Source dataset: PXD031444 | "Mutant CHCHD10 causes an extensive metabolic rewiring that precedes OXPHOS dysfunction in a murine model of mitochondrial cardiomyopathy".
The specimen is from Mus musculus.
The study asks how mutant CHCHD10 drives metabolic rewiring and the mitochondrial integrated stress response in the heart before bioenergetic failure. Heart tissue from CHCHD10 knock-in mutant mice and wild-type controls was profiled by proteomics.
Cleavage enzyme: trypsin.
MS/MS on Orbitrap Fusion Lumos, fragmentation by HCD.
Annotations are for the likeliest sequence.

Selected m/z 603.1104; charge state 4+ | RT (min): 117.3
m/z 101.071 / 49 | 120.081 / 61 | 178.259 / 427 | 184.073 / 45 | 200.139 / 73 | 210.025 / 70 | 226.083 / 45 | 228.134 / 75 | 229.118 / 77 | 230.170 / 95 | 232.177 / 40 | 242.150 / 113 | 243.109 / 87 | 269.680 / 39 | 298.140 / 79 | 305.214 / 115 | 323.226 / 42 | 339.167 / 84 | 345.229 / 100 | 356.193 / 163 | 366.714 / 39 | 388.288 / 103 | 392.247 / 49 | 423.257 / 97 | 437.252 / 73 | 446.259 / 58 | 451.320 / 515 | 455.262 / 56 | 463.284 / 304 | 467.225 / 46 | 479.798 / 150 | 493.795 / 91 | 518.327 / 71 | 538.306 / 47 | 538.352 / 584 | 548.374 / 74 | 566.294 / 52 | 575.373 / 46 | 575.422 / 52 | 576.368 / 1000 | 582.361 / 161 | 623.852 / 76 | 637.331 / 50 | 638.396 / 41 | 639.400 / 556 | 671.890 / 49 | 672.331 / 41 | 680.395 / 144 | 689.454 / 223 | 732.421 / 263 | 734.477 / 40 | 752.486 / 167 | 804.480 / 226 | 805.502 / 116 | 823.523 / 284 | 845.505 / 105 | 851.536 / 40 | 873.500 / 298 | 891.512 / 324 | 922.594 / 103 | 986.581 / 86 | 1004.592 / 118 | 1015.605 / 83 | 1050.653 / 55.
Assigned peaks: y1 (451.320), y2 (538.352), y2^2 (269.680), y3 (639.400), y4 (752.486), y5 (823.523), y6 (922.594), y7 (1050.653), b1 (392.247), b2 (463.284), b3 (576.368), b4 (689.454), b5 (804.480), b6 (891.512), b7 (1004.592), y4-18 (734.477), b6-18 (873.500), b7-18 (986.581), a3 (548.374), int. NL-28 (200.139), int. NL (228.134), int. LD (229.118), int. IQ (242.150), int. QN (243.109), int. IQN (356.193), int. NLQV (455.262), Imm-Q (101.071), whole tag (305.214)
Peptide candidates:
- (+304.21)-SALLDSIQNLQVALTSK(+304.21) (prob. 99%)
Modifications: a TMTpro tag on the N-terminus and a TMTpro tag on K17
Elemental formula: C94[13C]14H187N23[15N]4O33
Mass error: -0.4 ppm
Intensity explained: 65%
Bond coverage: 14 of 16
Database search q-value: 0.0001
Observed mass: 2408.412 Da
Order not fixed by the main ion series: Q8-L10
Likely interfering peptide: (+304.21)-ADGLAILGVLMK(+304.21), 3+, precursor 603.71. Ions: y2 (582.361), b5 (732.421), b6 (845.505), y5 (851.536), b8 (1015.605)